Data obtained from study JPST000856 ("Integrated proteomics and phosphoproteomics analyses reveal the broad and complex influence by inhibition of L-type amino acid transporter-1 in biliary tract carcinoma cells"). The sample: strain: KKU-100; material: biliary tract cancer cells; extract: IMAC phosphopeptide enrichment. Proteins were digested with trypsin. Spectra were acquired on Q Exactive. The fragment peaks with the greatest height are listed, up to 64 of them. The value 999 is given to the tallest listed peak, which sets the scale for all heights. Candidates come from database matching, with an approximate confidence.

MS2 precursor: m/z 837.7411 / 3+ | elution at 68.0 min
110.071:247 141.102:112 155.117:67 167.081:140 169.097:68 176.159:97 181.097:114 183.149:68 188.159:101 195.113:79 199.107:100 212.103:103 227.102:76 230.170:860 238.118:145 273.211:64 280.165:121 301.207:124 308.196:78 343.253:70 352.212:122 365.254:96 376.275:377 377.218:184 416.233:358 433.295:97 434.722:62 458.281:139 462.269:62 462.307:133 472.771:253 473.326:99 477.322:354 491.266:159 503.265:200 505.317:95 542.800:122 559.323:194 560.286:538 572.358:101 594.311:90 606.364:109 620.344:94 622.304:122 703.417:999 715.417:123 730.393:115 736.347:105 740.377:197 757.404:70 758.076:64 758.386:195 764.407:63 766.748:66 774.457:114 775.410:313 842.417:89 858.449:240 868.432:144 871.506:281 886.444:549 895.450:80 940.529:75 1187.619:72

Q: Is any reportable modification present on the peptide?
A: Yes. Modification(s): a TMT 6/10/11-plex tag on the N-terminus, phosphorylation on S11, phosphorylation on S13 and a TMT 6/10/11-plex tag on K19.

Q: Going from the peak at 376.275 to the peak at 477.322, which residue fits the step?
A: For a gap of 101.047, the match is threonine (T), with residue mass 101.048.

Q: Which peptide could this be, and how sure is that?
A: [+229.1629]-ADSGPTQPPLS[+79.9663]LS[+79.9663]PAPETK[+229.1629]
Probability correct: 99%

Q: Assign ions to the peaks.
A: y1 (376.28); y2 (477.32); y3 (606.36); y4 (703.42); y4^2 (352.21); y5 (774.46); y6 (871.51); b1 (301.21); b2 (416.23); b3 (503.27); b4 (560.29); b6 (758.39); b7 (886.44); y7-H3PO4 (940.53); y12-H3PO4^2 (764.41); b6-H2O (740.38); b7-H2O (868.43); a1 (273.21); a6 (730.39); a7 (858.45); internal-PA-CO (141.10); internal-PA (169.10); internal-PT-H2O (181.10); internal-PP (195.11); internal-PT (199.11); internal-PE (227.10); internal-PPL (308.20); whole tag (230.17)

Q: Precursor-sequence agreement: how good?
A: Taking 837.7444 as the calculated m/z, the error equals -3.9 ppm.

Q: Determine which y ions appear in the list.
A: y1, y2, y3, y4, y5 and y6.

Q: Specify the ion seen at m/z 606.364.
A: The peak at m/z 606.364 is assigned to y3, which represents the last 3 residues (ETK), charge 1+.